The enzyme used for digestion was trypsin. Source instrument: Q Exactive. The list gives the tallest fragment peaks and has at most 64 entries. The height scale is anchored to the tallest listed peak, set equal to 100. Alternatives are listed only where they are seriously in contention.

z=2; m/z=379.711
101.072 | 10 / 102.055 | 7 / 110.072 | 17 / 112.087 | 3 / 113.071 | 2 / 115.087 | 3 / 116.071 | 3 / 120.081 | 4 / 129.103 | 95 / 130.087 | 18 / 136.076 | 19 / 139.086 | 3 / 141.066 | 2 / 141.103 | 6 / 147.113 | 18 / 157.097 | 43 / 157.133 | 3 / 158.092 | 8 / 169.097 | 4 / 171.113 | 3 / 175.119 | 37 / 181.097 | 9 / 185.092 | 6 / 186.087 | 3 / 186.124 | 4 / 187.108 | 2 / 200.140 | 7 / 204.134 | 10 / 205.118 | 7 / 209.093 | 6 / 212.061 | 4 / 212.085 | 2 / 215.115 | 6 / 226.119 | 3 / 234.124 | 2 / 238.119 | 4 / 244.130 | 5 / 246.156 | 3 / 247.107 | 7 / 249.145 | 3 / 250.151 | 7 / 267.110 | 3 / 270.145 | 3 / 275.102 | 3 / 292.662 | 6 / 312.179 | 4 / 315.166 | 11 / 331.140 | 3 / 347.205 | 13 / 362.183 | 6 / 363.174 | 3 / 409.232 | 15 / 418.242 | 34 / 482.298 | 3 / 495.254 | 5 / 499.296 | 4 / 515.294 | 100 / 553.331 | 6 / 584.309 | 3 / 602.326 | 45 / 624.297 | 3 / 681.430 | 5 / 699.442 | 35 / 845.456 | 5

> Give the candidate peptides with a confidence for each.
GVSPATAR, 0.99

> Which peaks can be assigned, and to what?
112.087	immonium R-NH3
129.103	a2
139.086	b2-H2O
141.103	internal PA-CO
157.097	b2
158.092	y1-NH3
169.097	internal PA
175.119	y1
185.092	internal SP
187.108	internal VS
226.119	b3-H2O
244.130	b3
246.156	y2
249.145	y5-H2O++
270.145	internal PAT
292.662	y6-H2O++
347.205	y3
418.242	y4
495.254	b6-H2O
515.294	y5
584.309	b7
602.326	y6

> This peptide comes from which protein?
Octanoyl-[GcvH]:protein N-octanoyltransferase (lipL, P39648), residues 45 to 52.

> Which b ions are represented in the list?
b2, b3 and b7.